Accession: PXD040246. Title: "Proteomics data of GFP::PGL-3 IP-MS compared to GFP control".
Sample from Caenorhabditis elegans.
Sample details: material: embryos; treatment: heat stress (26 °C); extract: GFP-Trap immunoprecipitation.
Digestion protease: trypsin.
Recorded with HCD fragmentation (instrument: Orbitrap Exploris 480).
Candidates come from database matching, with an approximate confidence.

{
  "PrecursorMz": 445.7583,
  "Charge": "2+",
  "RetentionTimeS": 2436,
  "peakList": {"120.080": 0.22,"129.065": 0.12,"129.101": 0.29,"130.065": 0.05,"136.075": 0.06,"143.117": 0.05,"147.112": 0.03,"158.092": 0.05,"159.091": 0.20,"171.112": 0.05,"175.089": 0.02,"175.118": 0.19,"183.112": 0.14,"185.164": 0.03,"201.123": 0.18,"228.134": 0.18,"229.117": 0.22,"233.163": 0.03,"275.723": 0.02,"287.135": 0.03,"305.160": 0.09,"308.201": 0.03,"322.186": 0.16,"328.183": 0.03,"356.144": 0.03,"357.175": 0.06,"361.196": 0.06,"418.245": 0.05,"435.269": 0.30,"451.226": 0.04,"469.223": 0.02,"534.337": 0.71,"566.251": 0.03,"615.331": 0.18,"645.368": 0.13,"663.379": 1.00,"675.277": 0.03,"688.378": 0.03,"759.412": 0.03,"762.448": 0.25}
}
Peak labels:
175.118 y1
322.186 y2
435.269 y3
534.337 y4
663.379 y5
762.448 y6
129.065 b2
228.134 b3
357.175 b4
158.092 y1-17
305.160 y2-17
418.245 y3-17
645.368 y5-18
143.117 int. AV-28
171.112 int. AV
201.123 int. VE-28
229.117 int. VE
328.183 int. VEV
120.080 Imm-F
Peptide call: GAVEVLFR 99%
Modifications: none | Molecular formula: C41H67N11O11 | Calculated monoisotopic mass: 889.5022 Da | Error: -0.1 ppm | Intensity explained: 74% | Bonds covered: 6 of 7 | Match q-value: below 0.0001 | Protein: Uncharacterized helicase C28H8.3 (C28H8.3, Q09475) | Location: 1295-1302 | Taxon: Caenorhabditis elegans | Residues whose order the peaks leave open: G1-A2